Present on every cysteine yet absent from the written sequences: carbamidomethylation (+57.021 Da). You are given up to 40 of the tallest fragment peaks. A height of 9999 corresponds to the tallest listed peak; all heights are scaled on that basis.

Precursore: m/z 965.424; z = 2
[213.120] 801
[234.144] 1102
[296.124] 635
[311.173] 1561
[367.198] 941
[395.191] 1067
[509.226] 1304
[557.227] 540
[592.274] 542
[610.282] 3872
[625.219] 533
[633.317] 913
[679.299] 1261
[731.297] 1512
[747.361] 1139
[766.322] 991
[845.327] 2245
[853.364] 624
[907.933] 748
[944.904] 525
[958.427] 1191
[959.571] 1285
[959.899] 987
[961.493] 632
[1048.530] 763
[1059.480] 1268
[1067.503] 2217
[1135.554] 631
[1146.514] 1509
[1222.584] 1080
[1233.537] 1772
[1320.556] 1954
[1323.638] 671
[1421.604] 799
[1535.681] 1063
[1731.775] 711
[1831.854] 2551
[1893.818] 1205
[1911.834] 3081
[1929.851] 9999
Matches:
  (-17.03)-QSPVNTSSSTLNSSGS(+79.97)VSK (0.65)
  (-17.03)-QSPVNTSSSTLNSS(+79.97)GSVSK (0.15)
  (-17.03)-QSPVNTSSSTLNS(+79.97)SGSVSK (0.10)
  (-17.03)-QSPVNTSSSTLNSSGSVS(+79.97)K (0.05)
Neutral mass: 1928.833 Da
Fragment ions, taking the likeliest candidate: 234.144 = y2, 557.227 = y5, 731.297 = y7, 845.327 = y8, 958.427 = y9, 1059.480 = y10, 1146.514 = y11, 1233.537 = y12, 1320.556 = y13, 1421.604 = y14, 1535.681 = y15, 1731.775 = y17, 296.124 = b3, 395.191 = b4, 509.226 = b5, 610.282 = b6, 633.317 = y7-H3PO4, 747.361 = y8-H3PO4, 961.493 = y10-H3PO4, 1048.530 = y11-H3PO4, 1135.554 = y12-H3PO4, 1222.584 = y13-H3PO4, 1323.638 = y14-H3PO4, 592.274 = b6-H2O, 679.299 = b7-H2O, 766.322 = b8-H2O, 853.364 = b9-H2O, 1067.503 = b11-H2O, 367.198 = a4, 1929.851 = prec, 311.173 = int PVN

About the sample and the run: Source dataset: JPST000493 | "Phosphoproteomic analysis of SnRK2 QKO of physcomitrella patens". Peptides were produced with trypsin as the protease. The measurements were made on TripleTOF 5600.